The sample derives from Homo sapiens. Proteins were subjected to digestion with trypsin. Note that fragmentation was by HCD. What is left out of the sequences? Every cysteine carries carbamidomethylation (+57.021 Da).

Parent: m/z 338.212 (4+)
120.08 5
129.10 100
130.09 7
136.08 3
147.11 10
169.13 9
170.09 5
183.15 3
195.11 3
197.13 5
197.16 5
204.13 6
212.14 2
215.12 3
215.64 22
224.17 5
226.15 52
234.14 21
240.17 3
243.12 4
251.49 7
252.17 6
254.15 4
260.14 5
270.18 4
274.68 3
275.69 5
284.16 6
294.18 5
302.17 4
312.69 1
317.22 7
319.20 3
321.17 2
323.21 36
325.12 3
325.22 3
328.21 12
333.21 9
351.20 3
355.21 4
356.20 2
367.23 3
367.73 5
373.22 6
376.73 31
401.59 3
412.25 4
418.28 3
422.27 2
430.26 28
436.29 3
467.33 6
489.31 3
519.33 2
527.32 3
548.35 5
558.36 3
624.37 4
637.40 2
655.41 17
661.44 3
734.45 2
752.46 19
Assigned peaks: 147.11 y1, 234.14 y2, 333.21 y3, 430.26 y4, 215.64 y4²⁺, 558.36 y5, 655.41 y6, 328.21 y6²⁺, 752.46 y7, 376.73 y7²⁺, 251.49 y7³⁺, 489.31 y9²⁺, 260.14 b2, 373.22 b3, 129.10 y1-H2O, 130.09 y1-NH3, 412.25 y4-H2O, 637.40 y6-H2O, 319.20 y6-H2O²⁺, 734.45 y7-H2O, 367.73 y7-H2O²⁺, 243.12 b2-NH3, 355.21 b3-H2O, 356.20 b3-NH3, 169.13 int. PV-CO, 195.11 int. PP, 197.13 int. PV, 226.15 int. PK, 284.16 int. PVS, 323.21 int. PKP, 325.22 int. KPV, 422.27 int. PKPV, 436.29 int. LPKP, 467.33 int. KLPK, 519.33 int. PPKPV, 548.35 int. PKPPK
Sequence: MKLPKPPKPVSK
Match confidence: confident, 99%
Modified residues: none
Molecular formula: C63H112N16O14S
Source protein: HLA class II histocompatibility antigen gamma chain (CD74, P04233)
Species: Homo sapiens
Neutral mass: 1348.819 Da
Residues the ladder does not order: M1-K2, P4-K5